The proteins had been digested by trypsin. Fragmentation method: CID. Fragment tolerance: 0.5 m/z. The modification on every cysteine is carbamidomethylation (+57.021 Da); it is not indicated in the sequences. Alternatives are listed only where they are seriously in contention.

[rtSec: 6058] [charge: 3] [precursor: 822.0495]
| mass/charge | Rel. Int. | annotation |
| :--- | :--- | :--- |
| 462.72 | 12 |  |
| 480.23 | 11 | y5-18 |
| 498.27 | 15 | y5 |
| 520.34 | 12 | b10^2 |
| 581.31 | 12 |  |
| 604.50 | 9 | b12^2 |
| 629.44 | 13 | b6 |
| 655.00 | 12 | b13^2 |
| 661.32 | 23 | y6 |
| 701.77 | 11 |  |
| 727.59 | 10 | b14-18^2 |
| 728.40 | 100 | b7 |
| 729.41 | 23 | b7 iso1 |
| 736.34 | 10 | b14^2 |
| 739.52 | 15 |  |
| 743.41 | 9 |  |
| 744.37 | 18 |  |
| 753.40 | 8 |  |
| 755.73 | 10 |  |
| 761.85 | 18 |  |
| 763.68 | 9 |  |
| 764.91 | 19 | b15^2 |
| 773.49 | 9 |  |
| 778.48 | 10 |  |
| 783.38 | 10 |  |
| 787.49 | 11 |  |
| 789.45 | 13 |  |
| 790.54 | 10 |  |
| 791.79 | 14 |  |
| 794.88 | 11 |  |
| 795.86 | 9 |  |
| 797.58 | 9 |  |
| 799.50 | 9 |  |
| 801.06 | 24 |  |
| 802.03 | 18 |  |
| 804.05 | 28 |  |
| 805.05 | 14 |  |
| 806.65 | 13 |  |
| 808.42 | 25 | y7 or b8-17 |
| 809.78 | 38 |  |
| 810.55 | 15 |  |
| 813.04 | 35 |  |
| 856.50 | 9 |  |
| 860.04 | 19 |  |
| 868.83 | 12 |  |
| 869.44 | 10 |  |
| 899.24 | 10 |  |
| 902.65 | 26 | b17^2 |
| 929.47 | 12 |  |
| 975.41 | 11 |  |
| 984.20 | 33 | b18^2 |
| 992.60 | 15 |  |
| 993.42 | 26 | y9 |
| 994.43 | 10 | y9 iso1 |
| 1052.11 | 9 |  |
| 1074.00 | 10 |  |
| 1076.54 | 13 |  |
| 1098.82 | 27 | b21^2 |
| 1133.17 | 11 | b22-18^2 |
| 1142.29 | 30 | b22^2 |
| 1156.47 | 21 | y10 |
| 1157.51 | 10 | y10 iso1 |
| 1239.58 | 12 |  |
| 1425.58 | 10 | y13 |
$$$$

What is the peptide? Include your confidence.
IEGSNKVPVDPATYGQFYGGDSY 99%

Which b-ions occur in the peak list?
b6, b7, b10, b12, b13, b14, b15, b17, b18, b21 and b22.

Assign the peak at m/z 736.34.
m/z 736.34, ion b14^2, the first 14 residues (IEGSNKVPVDPATY), charge 2+.